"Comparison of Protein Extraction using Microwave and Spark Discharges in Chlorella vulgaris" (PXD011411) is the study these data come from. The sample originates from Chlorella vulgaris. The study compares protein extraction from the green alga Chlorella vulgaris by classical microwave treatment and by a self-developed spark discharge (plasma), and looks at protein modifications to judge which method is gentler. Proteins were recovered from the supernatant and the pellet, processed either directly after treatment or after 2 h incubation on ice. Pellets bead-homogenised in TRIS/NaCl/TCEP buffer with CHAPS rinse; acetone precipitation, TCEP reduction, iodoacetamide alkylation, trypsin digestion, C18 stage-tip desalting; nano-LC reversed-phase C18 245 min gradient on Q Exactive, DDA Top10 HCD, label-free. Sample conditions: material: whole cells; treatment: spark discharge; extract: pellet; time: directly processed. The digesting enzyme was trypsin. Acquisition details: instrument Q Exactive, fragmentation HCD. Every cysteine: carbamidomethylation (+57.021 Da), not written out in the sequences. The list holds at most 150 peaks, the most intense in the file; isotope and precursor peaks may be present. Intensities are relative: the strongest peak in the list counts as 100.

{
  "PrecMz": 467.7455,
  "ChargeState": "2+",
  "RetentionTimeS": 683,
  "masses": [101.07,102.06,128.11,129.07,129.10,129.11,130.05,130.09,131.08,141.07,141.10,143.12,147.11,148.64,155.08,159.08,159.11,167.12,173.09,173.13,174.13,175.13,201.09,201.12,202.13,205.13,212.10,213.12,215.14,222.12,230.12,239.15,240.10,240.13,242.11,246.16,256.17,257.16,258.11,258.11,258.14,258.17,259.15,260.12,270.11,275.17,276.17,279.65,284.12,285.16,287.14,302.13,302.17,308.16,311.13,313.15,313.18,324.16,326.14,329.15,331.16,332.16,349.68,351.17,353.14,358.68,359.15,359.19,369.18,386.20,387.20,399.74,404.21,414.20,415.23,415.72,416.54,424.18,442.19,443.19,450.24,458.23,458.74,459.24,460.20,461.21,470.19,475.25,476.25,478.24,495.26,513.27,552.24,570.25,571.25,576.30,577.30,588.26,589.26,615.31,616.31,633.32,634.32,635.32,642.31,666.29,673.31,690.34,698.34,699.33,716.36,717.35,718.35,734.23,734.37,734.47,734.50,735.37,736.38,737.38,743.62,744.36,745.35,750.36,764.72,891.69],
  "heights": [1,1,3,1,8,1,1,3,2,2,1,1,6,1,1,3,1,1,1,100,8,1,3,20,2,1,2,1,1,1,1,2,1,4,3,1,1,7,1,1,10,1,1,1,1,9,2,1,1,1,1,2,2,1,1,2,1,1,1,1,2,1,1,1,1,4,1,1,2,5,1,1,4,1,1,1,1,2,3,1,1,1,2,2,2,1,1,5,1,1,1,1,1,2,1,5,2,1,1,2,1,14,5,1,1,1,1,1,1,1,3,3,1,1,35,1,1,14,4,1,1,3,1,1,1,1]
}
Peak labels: 147.11 is y1 +K; 275.17 is y2 +Q; 404.21 is y3 +E; 475.25 is y4 +A; 576.30 is y5 +T; 633.32 is y6 +G; 734.37 is y7 +T; 201.12 is b2 +SL; 302.17 is b3 +T; 359.19 is b4 +G; 129.10 is y1-H2O; 130.09 is y1-NH3; 257.16 is y2-H2O; 258.14 is y2-NH3; 386.20 is y3-H2O; 458.23 is y4-NH3; 279.65 is y5-H2O 2+; 615.31 is y6-H2O; 308.16 is y6-H2O 2+; 716.36 is y7-H2O; 358.68 is y7-H2O 2+; 415.23 is y8-H2O 2+; 513.27 is b6-H2O; 642.31 is b7-H2O; 173.13 is a2; 458.74 is parent-H2O 2+; 131.08 is int(TG-CO); 141.07 is int(TG-H2O); 155.08 is int(TA-H2O); 159.08 is int(TG); 173.09 is int(TA); 201.09 is int(AE); 212.10 is int(GTA-H2O); 215.14 is int(LT); 230.12 is int(GTA); 240.10 is int(EQ-H2O); 242.11 is int(TGT-H2O); 258.11 is int(EQ); 260.12 is int(TGT); 284.12 is int(TAE-H2O); 302.13 is int(TAE); 311.13 is int(AEQ-H2O); 329.15 is int(AEQ); 331.16 is int(TGTA); 359.15 is int(GTAE); 101.07 is imm Q; 102.06 is imm E; 174.13 is a2 isotope; 202.13 is b2 isotope; 259.15 is y2-NH3 isotope; 276.17 is y2 isotope; 332.16 is int(TGTA) isotope; 459.24 is parent-H2O 2+ isotope; 476.25 is y4 isotope; 577.30 is y5 isotope; 634.32 is y6 isotope; 635.32 is y6 2nd isotope; 735.37 is y7 isotope; 736.38 is y7 2nd isotope; 737.38 is y7 3rd isotope
Top hit: SLTGTAEQK, firm
Modified residues: none; Formula: C38H67N11O16; Mass error: -0.3 ppm; Explained intensity: 85%; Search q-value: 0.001